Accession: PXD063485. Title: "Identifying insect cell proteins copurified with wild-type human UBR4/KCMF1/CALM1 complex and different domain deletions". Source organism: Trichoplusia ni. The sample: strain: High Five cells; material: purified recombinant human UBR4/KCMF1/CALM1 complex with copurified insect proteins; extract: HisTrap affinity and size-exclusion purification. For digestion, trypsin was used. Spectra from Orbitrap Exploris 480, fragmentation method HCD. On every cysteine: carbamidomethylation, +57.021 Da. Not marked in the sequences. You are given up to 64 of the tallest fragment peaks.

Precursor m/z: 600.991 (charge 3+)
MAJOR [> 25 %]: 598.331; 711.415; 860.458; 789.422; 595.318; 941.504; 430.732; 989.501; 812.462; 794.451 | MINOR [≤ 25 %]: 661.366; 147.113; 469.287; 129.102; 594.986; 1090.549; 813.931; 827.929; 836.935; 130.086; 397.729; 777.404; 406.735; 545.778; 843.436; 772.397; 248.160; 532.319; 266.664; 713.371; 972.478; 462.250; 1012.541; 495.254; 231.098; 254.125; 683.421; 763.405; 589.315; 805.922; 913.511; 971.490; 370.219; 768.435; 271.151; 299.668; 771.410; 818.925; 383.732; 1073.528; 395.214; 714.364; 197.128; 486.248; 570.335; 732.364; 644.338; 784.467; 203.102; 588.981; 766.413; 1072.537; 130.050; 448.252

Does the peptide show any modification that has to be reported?
Nope.

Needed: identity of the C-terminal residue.
Residue: lysine (K).

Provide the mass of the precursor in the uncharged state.
In daltons, 1799.951, from (m/z − 1.00728) × 3.

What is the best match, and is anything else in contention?
NRVVELTEAQERQTK [confident, 99%]

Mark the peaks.
147.113 [y1], 248.160 [y2], 532.319 [y4], 266.664 [y4 2+], 661.366 [y5], 789.422 [y6], 395.214 [y6 2+], 860.458 [y7], 430.732 [y7 2+], 989.501 [y8], 495.254 [y8 2+], 1090.549 [y9], 545.778 [y9 2+], 271.151 [b2], 370.219 [b3], 469.287 [b4], 598.331 [b5], 299.668 [b5 2+], 711.415 [b6], 812.462 [b7], 406.735 [b7 2+], 941.504 [b8], 1012.541 [b9], 713.371 [b12 2+], 777.404 [b13 2+], 827.929 [b14 2+], 129.102 [y1-H2O], 130.086 [y1-NH3], 644.338 [y5-NH3], 771.410 [y6-H2O], 772.397 [y6-NH3], 843.436 [y7-NH3], 971.490 [y8-H2O], 972.478 [y8-NH3], 486.248 [y8-H2O 2+], 1072.537 [y9-H2O], 1073.528 [y9-NH3], 254.125 [b2-NH3], 794.451 [b7-H2O], 397.729 [b7-H2O 2+], 462.250 [b8-H2O 2+], 818.925 [b14-H2O 2+], 570.335 [a5], 683.421 [a6], 784.467 [a7], 913.511 [a8], 594.986 [parent-H2O 3+], 595.318 [parent-NH3 3+], 203.102 [TE-CO internal], 231.098 [TE internal]